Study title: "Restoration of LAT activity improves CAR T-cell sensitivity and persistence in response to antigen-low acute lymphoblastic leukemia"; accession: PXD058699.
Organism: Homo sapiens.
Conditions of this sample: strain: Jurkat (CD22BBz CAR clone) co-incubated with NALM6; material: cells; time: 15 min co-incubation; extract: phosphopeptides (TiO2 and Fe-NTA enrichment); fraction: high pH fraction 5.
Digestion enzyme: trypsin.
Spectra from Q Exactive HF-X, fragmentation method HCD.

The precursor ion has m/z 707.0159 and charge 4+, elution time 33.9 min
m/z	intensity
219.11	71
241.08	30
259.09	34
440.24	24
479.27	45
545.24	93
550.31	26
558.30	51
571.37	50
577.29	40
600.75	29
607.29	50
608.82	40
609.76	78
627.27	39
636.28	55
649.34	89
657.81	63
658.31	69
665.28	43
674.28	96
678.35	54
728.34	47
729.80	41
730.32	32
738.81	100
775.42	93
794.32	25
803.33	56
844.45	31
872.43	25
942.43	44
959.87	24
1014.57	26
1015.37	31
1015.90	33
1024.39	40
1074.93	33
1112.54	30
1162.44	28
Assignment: AFGESSTES[Phospho]DEEEEEGC[Carbamidomethyl]GHTHC[Carbamidomethyl]VR[Label:13C(6)] [0.95]
Modifications: phosphorylation on S9, carbamidomethylation on C17, carbamidomethylation on C22 and a heavy SILAC label on R24; Formula: C101[13C]6H160N33O51PS2; Monoisotopic mass: 2824.0321 Da; Bonds covered: 10 of 23; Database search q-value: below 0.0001; Protein match: E3 ubiquitin-protein ligase PPP1R11 (PPP1R11, O60927); Location: 69-92; Neutral mass: 2824.034 Da
Marked peaks: 219.11 b(2); 241.08 internal-EE-H2O; 259.09 internal-EE; 440.24 y(3); 545.24 y(9)^2; 577.29 y(4); 600.75 y(10)-H2O^2; 609.76 y(10)^2; 665.28 y(11)-H2O^2; 674.28 y(11)^2; 678.35 y(5); 729.80 y(12)-H2O^2; 738.81 y(12)^2; 794.32 y(13)-H2O^2; 803.33 y(13)^2; 872.43 y(7); 959.87 y(16)-H3PO4^2; 1024.39 y(17)-H3PO4^2; 1074.93 y(18)-H3PO4^2